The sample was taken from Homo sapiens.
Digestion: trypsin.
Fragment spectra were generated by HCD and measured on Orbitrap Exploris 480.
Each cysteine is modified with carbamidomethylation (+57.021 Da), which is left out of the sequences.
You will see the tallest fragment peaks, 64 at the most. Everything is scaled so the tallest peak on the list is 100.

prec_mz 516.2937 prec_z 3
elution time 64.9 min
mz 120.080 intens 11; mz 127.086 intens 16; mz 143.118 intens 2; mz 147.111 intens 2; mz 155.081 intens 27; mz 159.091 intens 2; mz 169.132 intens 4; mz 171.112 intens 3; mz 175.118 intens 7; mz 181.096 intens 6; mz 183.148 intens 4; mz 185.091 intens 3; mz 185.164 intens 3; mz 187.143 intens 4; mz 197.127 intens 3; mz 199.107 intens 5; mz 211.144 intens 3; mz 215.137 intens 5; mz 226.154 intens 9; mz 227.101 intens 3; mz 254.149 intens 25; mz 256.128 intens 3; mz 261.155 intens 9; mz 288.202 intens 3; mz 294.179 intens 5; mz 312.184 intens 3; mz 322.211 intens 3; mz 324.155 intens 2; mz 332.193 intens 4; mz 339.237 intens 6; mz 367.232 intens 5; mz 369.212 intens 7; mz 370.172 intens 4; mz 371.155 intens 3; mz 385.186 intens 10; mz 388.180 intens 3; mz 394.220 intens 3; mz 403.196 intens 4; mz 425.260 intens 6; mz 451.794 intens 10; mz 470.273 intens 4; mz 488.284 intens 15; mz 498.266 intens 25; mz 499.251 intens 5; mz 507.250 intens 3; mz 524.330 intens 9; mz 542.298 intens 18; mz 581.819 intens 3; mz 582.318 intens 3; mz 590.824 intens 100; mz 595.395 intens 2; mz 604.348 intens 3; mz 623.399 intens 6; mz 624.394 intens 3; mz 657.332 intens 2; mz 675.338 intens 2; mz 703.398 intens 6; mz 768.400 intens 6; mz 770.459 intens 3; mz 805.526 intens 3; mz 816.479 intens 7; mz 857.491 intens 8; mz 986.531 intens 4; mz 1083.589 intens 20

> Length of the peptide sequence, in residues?
Peptide length = 14 residues.

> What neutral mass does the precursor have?
The m/z less the proton mass (1.00728), all multiplied by 3, is 1545.859 Da.

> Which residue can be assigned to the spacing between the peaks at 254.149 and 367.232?
Peak-to-peak difference 113.083; matches leucine or isoleucine (L/I), residue mass 113.084.

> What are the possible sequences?
GPVLPPESFVVLHR (99%)

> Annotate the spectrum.
175.118 -> y1 +R | 425.260 -> y3 +LH | 524.330 -> y4 +V | 623.399 -> y5 +V | 770.459 -> y6 +F | 857.491 -> y7 +S | 986.531 -> y8 +E | 1083.589 -> y9 +P | 542.298 -> y9++ | 590.824 -> y10++ +P | 155.081 -> b2 +GP | 254.149 -> b3 +V | 367.232 -> b4 +L | 581.819 -> y10-H2O++ | 582.318 -> y10-NH3++ | 127.086 -> a2 | 226.154 -> a3 | 339.237 -> a4 | 169.132 -> PV-CO internal | 183.148 -> LP-CO internal | 197.127 -> PV internal | 199.107 -> PE-CO internal | 211.144 -> LP internal | 227.101 -> PE internal | 324.155 -> PPE internal | 120.080 -> Imm-F

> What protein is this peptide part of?
Procollagen C-endopeptidase enhancer 1 (PCOLCE, Q15113), residues 409 to 422.

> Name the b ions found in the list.
b2, b3 and b4.

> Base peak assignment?
Identity of m/z 590.824: y10++ - the last 10 residues (PPESFVVLHR), charge 2+.